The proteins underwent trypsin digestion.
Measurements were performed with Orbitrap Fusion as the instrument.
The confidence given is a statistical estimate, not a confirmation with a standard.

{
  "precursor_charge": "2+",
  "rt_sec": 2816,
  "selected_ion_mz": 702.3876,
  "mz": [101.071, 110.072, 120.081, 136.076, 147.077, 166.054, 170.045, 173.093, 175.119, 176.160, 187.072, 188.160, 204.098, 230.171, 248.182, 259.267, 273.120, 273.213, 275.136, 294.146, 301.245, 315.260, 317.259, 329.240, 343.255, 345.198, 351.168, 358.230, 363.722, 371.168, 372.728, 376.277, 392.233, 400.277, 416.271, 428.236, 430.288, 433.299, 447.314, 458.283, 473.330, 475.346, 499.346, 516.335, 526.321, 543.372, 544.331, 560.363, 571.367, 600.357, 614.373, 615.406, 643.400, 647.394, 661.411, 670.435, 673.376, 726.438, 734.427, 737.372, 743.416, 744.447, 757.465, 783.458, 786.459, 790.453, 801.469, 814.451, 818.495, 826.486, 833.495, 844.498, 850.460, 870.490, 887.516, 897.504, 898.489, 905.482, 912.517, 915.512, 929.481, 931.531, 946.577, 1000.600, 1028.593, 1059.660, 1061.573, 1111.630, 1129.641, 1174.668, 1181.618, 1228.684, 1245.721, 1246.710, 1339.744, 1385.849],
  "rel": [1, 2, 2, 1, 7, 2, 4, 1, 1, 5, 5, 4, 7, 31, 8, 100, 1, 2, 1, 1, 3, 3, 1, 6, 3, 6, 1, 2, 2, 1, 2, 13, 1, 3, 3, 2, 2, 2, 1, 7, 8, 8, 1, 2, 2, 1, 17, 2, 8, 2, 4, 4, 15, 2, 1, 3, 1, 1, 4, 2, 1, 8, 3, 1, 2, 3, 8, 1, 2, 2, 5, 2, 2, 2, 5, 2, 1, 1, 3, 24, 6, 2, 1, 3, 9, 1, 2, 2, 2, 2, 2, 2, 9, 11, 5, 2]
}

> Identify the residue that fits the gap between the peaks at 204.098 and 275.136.
gap=71.038; residue=alanine (A); residue mass=71.037

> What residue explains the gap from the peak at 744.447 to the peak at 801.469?
The distance between the peaks is 57.022, which fits the residue mass of glycine (G), 57.021.

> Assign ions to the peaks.
mz,ion
147.08,y1
204.10,y2
275.14,y3
329.24,b1
416.27,b2
544.33,b3
643.40,b4
744.45,b5
801.47,b6
915.51,b7
1028.59,b8
1129.64,b9
187.07,y2-NH3
526.32,b3-H2O
726.44,b5-H2O
783.46,b6-H2O
897.50,b7-H2O
898.49,b7-NH3
1111.63,b9-H2O
301.25,a1
516.34,a3
615.41,a4
887.52,a7
1000.60,a8
273.12,int TGN
101.07,Imm-Q
230.17,whole tag

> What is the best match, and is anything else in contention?
[TMT6plex]-VSQVTGNLTAGQ
Confidence in the match: secure, 99%
Probably co-isolated: [TMT6plex]-DLIVSSSPK[TMT6plex]/2 at m/z 702.43, with y1 376.28, b2 458.28, y2 473.33, y3 560.36, b3 571.37, y4 647.39, b4 670.44, y5 734.43, b5 757.47, y6 833.50, b6 844.50, b7 931.53, y7 946.58, y8 1059.66